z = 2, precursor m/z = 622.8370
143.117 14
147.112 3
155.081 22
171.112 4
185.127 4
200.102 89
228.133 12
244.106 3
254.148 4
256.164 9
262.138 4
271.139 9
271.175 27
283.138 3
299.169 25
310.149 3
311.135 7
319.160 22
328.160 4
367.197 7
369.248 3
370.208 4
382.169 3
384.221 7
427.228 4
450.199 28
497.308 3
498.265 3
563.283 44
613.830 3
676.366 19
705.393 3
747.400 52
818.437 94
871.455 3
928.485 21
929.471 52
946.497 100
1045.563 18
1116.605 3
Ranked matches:
  GAAVQAAILMGDK, 0.99
Mods: none; Elemental formula: C53H93N15O17S; Calculated mass: 1243.6595 Da; Error: -0.0 ppm; Cleavages seen: 11 of 12; Precursor neutral mass: 1243.659 Da; Cleavage: one end was not made by the enzyme; Stretches of unproven order: G1-A2
Annotation: 143.117 [internal AV-CO], 147.112 [y1], 171.112 [internal AV], 185.127 [internal AI], 200.102 [b3], 228.133 [internal VQ], 256.164 [internal AAI], 262.138 [y2], 271.139 [internal QAA], 271.175 [a4], 299.169 [b4], 319.160 [y3], 369.248 [internal AAIL], 370.208 [internal AAVQ], 384.221 [internal QAAI], 427.228 [b5], 450.199 [y4], 498.265 [b6], 563.283 [y5], 613.830 [parent-H2O^2], 676.366 [y6], 747.400 [y7], 818.437 [y8], 928.485 [y9-H2O], 929.471 [y9-NH3], 946.497 [y9], 1045.563 [y10], 1116.605 [y11]

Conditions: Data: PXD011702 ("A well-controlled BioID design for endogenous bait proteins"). The sample originates from Homo sapiens. The sample: strain: HCT116; material: cells; treatment: doxorubicin and biotin; dose: doxorubicin 1 µM; biotin 50 µM; time: 24 h; medium: McCoy's 5A with dialyzed FBS; extract: streptavidin enrichment of biotinylated proteins. The peptides result from digestion with trypsin. MS/MS acquired on Q Exactive. Fragments with a clear isotope pattern were recalculated as singly charged ions.